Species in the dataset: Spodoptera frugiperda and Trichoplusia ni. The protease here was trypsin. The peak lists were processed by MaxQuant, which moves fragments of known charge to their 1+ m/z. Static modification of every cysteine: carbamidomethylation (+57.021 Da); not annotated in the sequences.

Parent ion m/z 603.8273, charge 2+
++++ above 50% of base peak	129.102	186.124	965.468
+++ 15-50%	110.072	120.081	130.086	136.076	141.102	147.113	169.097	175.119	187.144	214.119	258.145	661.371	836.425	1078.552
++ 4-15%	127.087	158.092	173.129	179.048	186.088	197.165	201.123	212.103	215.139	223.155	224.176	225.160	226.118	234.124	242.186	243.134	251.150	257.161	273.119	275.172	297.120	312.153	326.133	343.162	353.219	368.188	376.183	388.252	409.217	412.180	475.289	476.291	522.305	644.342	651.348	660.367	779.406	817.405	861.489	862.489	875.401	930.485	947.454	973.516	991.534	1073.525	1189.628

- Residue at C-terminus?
  That is arginine (R).

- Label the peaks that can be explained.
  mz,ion
175.119,y1
409.217,y3
522.305,y4
651.348,y5
779.406,y6
836.425,y7
965.468,y8
1078.552,y9
242.186,b2
158.092,y1-NH3
947.454,y8-H2O
224.176,b2-H2O
225.160,b2-NH3
353.219,b3-H2O
120.081,imm F

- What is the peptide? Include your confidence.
  1. KLEGQELFSR | secure, 99%

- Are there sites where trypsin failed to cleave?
  1 missed: after K1.

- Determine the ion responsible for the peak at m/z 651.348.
  Ion y5 is the peak at m/z 651.348: the last 5 residues (ELFSR), charge 1+.